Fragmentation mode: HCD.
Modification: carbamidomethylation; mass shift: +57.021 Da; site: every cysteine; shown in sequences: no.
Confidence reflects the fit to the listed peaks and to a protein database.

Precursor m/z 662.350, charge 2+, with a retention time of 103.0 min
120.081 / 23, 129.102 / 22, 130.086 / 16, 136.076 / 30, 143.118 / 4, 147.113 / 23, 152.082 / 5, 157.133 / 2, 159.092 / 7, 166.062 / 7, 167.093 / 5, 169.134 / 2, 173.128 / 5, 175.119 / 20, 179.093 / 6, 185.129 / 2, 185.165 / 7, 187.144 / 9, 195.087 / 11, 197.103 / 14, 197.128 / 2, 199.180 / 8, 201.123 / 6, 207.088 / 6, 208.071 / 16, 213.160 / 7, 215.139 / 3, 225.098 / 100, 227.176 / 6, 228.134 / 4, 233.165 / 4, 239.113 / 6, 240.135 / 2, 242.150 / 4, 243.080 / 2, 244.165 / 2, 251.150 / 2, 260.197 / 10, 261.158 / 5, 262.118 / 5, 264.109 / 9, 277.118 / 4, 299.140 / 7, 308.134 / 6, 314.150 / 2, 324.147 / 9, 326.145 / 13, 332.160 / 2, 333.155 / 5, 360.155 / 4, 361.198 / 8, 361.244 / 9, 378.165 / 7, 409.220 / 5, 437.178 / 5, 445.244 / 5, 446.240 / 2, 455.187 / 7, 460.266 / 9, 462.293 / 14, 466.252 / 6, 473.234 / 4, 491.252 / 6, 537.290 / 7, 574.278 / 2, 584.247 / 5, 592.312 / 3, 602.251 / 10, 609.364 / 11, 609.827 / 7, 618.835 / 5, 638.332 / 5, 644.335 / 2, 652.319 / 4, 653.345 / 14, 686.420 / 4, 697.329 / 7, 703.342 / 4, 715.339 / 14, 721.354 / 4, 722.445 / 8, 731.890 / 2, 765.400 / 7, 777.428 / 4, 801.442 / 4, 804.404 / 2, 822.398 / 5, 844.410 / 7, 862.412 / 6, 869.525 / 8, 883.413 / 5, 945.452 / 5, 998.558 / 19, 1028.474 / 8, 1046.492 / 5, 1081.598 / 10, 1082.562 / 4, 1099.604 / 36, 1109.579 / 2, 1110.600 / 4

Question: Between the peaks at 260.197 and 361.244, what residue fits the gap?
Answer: Measured gap 101.047 versus residue mass 101.048: a match to threonine (T).

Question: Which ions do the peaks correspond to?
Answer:
y1: 147.11
y2: 260.20
y3: 361.24
y4: 462.29
y5: 609.36
y6: 722.45
y7: 869.53
y8: 998.56
y9: 1099.60
y10++: 618.84
b2: 225.10
b3: 326.15
b4: 455.19
b5: 602.25
b6: 715.34
b7: 862.41
y1-H2O: 129.10
y1-NH3: 130.09
y9-H2O: 1081.60
y9-NH3: 1082.56
y10-H2O++: 609.83
b2-H2O: 207.09
b3-H2O: 308.13
b4-H2O: 437.18
b5-H2O: 584.25
b6-H2O: 697.33
b7-H2O: 844.41
b8-H2O: 945.45
b8-H2O++: 473.23
b9-H2O: 1046.49
a2: 197.10
parent-H2O++: 653.35
TI-CO internal: 187.14
TI-H2O internal: 197.13
TI internal: 215.14
FI-CO internal: 233.17
HT internal: 239.11
FI internal: 261.16
EF internal: 277.12
TEF-H2O internal: 360.16
TEF internal: 378.17
TEFI internal: 491.25
imm(F): 120.08

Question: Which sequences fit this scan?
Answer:
1) SHTEFIFTTIK: very strong

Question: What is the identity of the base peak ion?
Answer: m/z 225.098 corresponds to b2, i.e. the first 2 residues (SH), charge 1+.

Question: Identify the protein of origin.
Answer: Isoleucine--tRNA ligase, cytoplasmic (IARS1, P41252), residues 1028 to 1038.

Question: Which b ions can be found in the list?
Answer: b2, b3, b4, b5, b6 and b7.

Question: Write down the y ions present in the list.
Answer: y1, y2, y3, y4, y5, y6, y7, y8, y9 and y10.